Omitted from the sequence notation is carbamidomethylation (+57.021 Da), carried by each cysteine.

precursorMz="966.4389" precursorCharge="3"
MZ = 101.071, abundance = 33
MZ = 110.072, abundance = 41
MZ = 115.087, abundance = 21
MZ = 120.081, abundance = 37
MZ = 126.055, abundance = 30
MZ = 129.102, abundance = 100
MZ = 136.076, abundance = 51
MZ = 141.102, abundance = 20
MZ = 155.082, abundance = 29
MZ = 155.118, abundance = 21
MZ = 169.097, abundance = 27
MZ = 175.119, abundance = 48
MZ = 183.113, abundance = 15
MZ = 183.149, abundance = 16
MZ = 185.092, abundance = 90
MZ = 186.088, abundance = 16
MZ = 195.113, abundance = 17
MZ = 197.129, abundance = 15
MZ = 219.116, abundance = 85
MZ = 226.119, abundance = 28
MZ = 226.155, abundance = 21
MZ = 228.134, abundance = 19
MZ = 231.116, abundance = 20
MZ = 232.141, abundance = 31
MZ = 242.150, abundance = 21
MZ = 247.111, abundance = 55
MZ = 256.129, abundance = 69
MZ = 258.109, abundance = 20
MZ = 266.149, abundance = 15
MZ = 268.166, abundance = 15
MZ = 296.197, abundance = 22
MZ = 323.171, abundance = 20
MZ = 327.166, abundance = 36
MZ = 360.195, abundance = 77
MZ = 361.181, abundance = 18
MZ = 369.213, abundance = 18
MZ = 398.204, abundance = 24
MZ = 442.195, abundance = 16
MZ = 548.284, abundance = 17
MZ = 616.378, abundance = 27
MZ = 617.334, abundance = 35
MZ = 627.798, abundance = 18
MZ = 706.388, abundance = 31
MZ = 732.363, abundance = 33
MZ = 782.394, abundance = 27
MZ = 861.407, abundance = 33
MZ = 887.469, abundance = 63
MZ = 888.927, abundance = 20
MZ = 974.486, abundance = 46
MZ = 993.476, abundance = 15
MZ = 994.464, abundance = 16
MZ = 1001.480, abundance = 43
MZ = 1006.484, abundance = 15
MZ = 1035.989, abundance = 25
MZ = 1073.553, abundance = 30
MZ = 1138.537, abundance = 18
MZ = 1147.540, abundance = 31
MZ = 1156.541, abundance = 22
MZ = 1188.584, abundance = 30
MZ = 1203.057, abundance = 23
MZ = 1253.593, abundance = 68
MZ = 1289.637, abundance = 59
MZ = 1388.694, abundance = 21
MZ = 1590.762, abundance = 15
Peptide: M(+15.99)VIQGPSS(+79.97)PQGEAMVTDVLEDQKEGR
Match confidence: 95%
Modified residues: oxidation on M1 and phosphorylation on S8
Chemical formula: C116H194N33O47PS2
Theoretical neutral mass: 2896.2984 Da
Bonds covered: 16 of 25
Source protein: TP53-binding protein 1 (TP53BP1, Q12888)
Residues: 1107-1132
Explained peaks: 219.116 a2, 360.195 b3, 1289.637 y11, 247.111 b2, 175.119 y1, 974.486 y8, 1001.480 y18^2, 617.334 y5, 861.407 y7, 732.363 y6, 101.071 Q immonium, 232.141 y2, 1073.553 y9, 1188.584 y10, 1035.989 y19-H3PO4^2, 296.197 b3-CH4SO, 1156.541 y22-H3PO4^2, 1388.694 y12, 258.109 internal GEA, 888.927 y16^2, 361.181 y3, 1590.762 y14, 183.113 b2-CH4SO

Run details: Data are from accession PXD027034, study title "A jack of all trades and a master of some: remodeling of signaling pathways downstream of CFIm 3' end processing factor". The biological material was derived from Homo sapiens. Recorded for this sample: material: cultured cells (cell line). The mass spectrometer used for acquisition was Q Exactive HF.